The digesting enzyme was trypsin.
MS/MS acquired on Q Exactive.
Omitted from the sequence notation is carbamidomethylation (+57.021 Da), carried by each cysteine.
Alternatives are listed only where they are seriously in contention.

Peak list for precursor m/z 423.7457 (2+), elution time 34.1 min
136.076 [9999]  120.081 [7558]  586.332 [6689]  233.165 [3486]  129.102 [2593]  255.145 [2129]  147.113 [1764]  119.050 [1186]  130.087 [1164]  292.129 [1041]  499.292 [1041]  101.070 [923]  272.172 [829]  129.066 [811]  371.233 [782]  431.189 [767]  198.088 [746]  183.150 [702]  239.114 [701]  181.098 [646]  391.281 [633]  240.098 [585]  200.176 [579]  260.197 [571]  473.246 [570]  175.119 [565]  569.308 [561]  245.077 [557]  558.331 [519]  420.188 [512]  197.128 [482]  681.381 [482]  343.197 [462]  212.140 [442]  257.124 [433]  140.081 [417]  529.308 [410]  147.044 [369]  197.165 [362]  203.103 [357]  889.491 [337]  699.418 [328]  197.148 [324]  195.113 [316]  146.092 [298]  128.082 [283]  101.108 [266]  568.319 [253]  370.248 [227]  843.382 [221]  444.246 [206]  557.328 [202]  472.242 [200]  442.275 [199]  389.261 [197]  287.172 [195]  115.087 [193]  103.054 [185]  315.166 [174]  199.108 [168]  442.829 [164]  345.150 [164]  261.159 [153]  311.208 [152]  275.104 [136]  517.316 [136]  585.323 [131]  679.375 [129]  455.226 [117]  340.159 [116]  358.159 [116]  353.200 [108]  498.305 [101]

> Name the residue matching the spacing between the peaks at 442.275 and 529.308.
Between the peaks lies a gap of 87.033, matching serine (S), for which the residue mass is 87.032.

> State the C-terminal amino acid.
Arginine, symbol R.

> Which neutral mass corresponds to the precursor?
It comes to 845.477 Da, via (m/z − 1.00728) × 2.

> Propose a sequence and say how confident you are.
#1 FIGSAVPR, probability 99%

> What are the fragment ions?
120.081 immonium F | 586.332 y(6) | 233.165 a(2) | 255.145 y(2)-NH3 | 272.172 y(2) | 371.233 y(3) | 175.119 y(1) | 569.308 y(6)-NH3 | 529.308 y(5) | 699.418 y(7) | 568.319 y(6)-H2O | 442.275 y(4) | 315.166 internal GSAV | 261.159 b(2)